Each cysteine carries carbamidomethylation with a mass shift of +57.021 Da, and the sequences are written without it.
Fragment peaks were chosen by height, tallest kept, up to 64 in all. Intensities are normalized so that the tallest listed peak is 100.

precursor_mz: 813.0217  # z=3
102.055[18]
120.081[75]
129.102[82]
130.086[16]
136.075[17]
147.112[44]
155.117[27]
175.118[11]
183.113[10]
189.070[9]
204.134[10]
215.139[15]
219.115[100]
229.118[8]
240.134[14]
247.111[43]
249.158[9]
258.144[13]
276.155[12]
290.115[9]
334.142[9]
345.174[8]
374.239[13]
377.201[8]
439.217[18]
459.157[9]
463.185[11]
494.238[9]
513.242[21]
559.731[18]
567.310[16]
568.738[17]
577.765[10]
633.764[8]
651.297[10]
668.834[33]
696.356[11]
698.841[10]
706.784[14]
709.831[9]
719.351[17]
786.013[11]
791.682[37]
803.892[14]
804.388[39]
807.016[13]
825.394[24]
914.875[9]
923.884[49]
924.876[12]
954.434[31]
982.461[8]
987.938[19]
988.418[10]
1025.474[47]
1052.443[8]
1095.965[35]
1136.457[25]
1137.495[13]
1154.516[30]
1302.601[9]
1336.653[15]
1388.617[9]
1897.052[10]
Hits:
- M(ox)VSEKPMDDSFEAEEEKYEK: 99%
Modified residues: oxidation on M1
Calculated mass: 2436.0349 Da
Precursor error: +3.4 ppm
Matched intensity: 72%
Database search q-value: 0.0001
Neutral mass: 2436.043 Da
Residues whose order the peaks leave open: M1-V2, P6-D9
Ions assigned: 219.115 [a2]; 129.102 [y1-H2O]; 120.081 [Imm-F]; 923.884 [y15++]; 1025.474 [y8]; 147.112 [y1]; 247.111 [b2]; 791.682 [p-CH4SO+++]; 1095.965 [y18++]; 954.434 [y7]; 1154.516 [y9]; 1136.457 [b10]; 825.394 [y6]; 513.242 [y8++]; 987.938 [y16++]; 439.217 [y3]; 102.055 [Imm-E]; 559.731 [b10-H2O++]; 136.075 [Imm-Y]; 568.738 [b10++]; 130.086 [y1-NH3]; 567.310 [y4]; 706.784 [b12++]; 258.144 [y2-H2O]; 807.016 [p-H2O+++]; 1137.495 [y9-NH3]; 276.155 [y2]; 463.185 [b4]; 696.356 [y5]; 577.765 [y9++]; 183.113 [b2-CH4SO]; 651.297 [y10++]; 334.142 [b3]; 1388.617 [y11]; 914.875 [y15-H2O++]; 345.174 [int SEK]

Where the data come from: The specimen is from Marchantia polymorpha. Recorded for this sample: run type: fraction series; material: thallus with rhizoids; pooled conditions: Tak-1, Tak-2, Mpfer-1, Mpmri-1; extract: strong cation exchange fractionation; fraction: SCX fraction 7. Proteins were digested with trypsin. Fragmentation by HCD; spectra measured on Q Exactive Plus.